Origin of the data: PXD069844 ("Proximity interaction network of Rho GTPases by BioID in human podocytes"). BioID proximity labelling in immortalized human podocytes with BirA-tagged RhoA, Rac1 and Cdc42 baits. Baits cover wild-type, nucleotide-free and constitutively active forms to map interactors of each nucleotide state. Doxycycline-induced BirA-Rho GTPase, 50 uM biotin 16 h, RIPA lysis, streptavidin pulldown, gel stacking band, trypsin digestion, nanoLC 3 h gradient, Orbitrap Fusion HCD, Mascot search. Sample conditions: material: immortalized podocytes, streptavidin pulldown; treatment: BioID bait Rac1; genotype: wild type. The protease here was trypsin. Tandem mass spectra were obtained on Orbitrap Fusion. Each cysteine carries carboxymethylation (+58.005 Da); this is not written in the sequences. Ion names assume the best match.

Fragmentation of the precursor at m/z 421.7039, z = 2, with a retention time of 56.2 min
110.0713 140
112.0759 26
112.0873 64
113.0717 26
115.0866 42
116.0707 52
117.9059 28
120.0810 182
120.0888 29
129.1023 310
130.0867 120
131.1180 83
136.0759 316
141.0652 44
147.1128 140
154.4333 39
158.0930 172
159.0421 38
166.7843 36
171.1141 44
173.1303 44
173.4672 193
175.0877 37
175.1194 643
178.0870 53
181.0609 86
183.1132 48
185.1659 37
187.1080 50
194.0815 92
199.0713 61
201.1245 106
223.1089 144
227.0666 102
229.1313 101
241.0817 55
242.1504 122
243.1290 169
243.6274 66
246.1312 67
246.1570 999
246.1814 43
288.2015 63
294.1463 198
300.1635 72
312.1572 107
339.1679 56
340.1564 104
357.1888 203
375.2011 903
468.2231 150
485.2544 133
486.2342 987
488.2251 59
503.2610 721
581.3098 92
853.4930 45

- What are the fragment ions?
  175.1194 (y1) | 246.1570 (y2) | 375.2011 (y3) | 503.2610 (y4) | 227.0666 (b2) | 340.1564 (b3) | 158.0930 (y1-17) | 229.1313 (y2-17) | 357.1888 (y3-18) | 485.2544 (y4-18) | 486.2342 (y4-17) | 243.1290 (y4-18(2+)) | 300.1635 (y5-17(2+)) | 199.0713 (a2) | 312.1572 (a3) | 242.1504 (LQ internal) | 112.0873 (Imm-R-17)

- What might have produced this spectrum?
  (pyro)-QDLQEAR
Assignment confidence: firm

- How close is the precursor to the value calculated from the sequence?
  The calculated m/z is 421.7038, so the error is +0.3 ppm.

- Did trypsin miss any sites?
  No, none.